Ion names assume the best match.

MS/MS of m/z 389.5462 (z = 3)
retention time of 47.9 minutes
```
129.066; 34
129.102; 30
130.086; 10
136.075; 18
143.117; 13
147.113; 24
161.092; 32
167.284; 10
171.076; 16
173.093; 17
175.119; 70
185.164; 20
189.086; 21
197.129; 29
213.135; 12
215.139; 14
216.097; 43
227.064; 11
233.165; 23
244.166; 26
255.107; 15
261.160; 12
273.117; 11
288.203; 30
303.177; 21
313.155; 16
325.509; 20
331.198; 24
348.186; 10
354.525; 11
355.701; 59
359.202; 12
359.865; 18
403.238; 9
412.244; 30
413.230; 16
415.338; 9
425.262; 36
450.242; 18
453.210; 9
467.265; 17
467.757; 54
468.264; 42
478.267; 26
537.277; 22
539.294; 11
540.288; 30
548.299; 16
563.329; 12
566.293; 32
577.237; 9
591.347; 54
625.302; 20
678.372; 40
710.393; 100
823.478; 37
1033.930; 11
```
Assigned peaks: {"y6": 710.393, "y1": 175.119, "y6^2": 355.701, "y8-NH3^2": 467.757, "b3": 216.097, "y7": 823.478, "y3": 425.262, "b2": 129.066, "y7^2": 412.244, "y4": 540.288, "y2": 288.203, "y8-H2O^2": 467.265, "y10^2": 548.299, "int(GSQ-H2O)": 255.107, "y3^2": 213.135, "int(GSQ)": 273.117, "y10-H2O^2": 539.294, "y7-H2O^2": 403.238}
Potential peptides: {"AGSQLGLDHLR": 0.99}
Molecular formula: C49H83N17O16
Theoretical neutral mass: 1165.6204 Da
Share of listed intensity explained: 44%
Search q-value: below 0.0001
Residues whose order the peaks leave open: G6-L7

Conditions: The sample under study is from Cricetulus griseus. Recorded for this sample: strain: CHO-K1 (monoclonal antibody producing); material: cells; medium: SFM-II; treatment: temperature shift to 31 °C. Digestion of the proteins employed trypsin. Instrument: Orbitrap Eclipse (fragmentation by HCD).